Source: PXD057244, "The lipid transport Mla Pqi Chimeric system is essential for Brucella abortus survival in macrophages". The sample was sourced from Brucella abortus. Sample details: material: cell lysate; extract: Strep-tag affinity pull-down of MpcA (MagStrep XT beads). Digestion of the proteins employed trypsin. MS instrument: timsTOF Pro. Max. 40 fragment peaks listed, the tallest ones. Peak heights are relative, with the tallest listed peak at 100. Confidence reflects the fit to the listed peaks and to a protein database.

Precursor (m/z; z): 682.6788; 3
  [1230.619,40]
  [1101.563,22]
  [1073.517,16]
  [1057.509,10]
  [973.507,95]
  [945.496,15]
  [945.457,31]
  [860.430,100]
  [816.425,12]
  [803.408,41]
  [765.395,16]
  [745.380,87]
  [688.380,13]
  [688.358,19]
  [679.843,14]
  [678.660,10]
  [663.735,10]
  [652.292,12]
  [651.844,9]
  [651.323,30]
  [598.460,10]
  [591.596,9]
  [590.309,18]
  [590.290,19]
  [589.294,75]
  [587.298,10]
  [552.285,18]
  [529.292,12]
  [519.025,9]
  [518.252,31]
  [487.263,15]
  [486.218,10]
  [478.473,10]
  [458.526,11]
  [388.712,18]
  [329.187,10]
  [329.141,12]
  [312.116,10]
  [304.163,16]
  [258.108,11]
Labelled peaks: y2 +ER 304.163, y4 +VD 518.252, y5 +A 589.294, y6 +V 688.358, y7 +G 745.380, y8 +A 816.425, y9 +E 945.457, y10 +Q 1073.517, b7 803.408, b8 +G 860.430, b9 +L 973.507, b9++ 487.263, b10 +Q 1101.563, b11 +E 1230.619, b12++ +A 651.323, b13++ +G 679.843, int. QE 258.108
Candidate peptides: {"RPYTDGLGLQEAGVAVDER": 0.99}
Formula: C87H140N26O31; From protein: Dihydrolipoyl dehydrogenase (lpdA-2, Q57AY0); Measured neutral mass: 2045.015 Da; Order taken from the database: R1-L7, V16-D17, E18-R19